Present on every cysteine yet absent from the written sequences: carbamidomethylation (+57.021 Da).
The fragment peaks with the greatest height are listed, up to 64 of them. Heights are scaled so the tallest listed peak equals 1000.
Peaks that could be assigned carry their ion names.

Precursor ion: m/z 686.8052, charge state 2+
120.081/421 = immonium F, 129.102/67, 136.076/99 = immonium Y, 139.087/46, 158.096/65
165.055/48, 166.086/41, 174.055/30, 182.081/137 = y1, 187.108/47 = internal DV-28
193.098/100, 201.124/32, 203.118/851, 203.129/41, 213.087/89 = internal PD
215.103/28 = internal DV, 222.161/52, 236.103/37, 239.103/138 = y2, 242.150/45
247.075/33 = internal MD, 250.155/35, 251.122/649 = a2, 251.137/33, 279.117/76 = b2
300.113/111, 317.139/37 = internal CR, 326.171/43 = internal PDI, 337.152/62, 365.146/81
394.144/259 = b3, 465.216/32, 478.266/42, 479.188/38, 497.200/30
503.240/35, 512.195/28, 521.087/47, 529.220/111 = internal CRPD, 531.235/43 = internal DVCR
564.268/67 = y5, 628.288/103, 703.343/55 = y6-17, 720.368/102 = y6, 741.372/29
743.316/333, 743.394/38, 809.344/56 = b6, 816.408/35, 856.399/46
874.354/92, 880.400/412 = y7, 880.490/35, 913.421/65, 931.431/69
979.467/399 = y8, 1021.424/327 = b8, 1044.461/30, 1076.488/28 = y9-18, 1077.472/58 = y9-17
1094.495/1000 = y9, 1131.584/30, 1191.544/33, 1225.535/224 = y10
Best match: FMDVCRPDIGY - 99%
Modifications: only the fixed ones
Elemental formula: C60H89N15O18S2
Error: +0.5 ppm
Matched intensity: 63%
Bonds covered: 9 of 10
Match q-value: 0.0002
Protein: Phosphatidic acid phosphatase type 2/haloperoxidase domain-containing protein (plpp-1.1, H2KZD1)
Precursor neutral mass: 1371.596 Da
Specificity: one end was not made by the enzyme
Residues the ladder does not order: P7-D8

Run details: Source species: Caenorhabditis elegans. Sample details: strain: syp-4::ha(ie29); gfp::cosa-1(meIs8); genotype: HA-tagged SYP-4, GFP-tagged COSA-1; material: meiotic nuclei from germline; time: young adult (48 hours after L1); medium: peptone-enriched nematode growth medium with E. coli OP50; treatment: bait: anti-HA antibody (SYP-4::HA); extract: anti-HA immunoprecipitation, in-gel digestion. The digest was prepared with chymotrypsin.